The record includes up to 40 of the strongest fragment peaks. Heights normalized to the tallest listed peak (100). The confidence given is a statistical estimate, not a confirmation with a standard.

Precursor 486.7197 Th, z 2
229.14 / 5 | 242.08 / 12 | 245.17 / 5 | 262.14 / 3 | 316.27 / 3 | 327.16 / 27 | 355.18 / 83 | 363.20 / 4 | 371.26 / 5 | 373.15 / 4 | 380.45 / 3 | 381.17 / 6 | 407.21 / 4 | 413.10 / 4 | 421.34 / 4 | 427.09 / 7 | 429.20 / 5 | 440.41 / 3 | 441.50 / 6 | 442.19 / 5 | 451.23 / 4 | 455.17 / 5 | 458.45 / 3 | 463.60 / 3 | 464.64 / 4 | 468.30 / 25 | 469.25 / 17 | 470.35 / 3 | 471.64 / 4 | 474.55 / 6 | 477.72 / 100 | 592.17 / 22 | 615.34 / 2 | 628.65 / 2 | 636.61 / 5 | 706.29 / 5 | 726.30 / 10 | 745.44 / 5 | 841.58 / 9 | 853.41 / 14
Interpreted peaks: 381.17 y3, 615.34 y5, 229.14 b2, 429.20 b4, 592.17 b5, 706.29 b6, 853.41 b7, 363.20 y3-H2O, 726.30 y6-H2O, 477.72 precursor-H2O^2
Peptide matches:
* VEEAYNFT: 0.99
Modifications: none
Monoisotopic mass: 971.4236 Da
Share of listed intensity explained: 39%
Cleavages seen: 6 of 7
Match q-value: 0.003
Neutral mass: 971.425 Da
Termini: one end was not made by the enzyme

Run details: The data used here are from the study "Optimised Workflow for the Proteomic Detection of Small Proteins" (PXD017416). The proteins were cleaved with trypsin. Fragmentation type: CID. Low-resolution MS/MS; allow 0.5 m/z on fragment masses.